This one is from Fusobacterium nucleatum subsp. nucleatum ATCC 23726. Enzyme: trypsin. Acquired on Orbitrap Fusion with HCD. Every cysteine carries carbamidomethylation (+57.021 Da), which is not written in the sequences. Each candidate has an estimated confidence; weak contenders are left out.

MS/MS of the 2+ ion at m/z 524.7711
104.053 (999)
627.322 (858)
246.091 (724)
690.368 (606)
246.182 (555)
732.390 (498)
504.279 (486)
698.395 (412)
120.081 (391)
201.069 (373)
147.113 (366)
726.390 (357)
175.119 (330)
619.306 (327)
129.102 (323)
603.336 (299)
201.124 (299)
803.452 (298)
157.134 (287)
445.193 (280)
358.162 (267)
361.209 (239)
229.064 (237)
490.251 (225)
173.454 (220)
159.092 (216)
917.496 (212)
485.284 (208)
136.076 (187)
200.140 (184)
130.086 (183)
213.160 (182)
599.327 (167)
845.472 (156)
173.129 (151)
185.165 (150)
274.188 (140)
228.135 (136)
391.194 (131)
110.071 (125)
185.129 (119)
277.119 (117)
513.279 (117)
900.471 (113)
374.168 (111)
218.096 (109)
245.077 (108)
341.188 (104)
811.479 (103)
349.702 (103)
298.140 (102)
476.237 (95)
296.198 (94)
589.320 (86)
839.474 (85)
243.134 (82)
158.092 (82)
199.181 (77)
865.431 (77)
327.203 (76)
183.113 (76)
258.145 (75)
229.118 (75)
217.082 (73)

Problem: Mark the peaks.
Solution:
y1 +K 147.113
y2 +V 246.182
y3 +D 361.209
y4 +E 490.251
y5 +L 603.336
y6 +S 690.368
y7 +L 803.452
y8 +N 917.496
b2 +MN 246.091
y1-18 129.102
y1-17 130.086
y8-17 900.471
b2-17 229.064
a2 218.096
int(LED) 358.162
int(SLED) 445.193
M immonium 104.053

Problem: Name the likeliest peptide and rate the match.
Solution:
1. MNLSLEDVK	99%
Probable co-eluting peptide: IRENNVIIDISER/3 at m/z 524.29, with y1 175.119, y3 391.194, y4 504.279, b4 513.279, y5 619.306, b5 627.322, b6 726.390, y6 732.390, b7 839.474, y7 845.472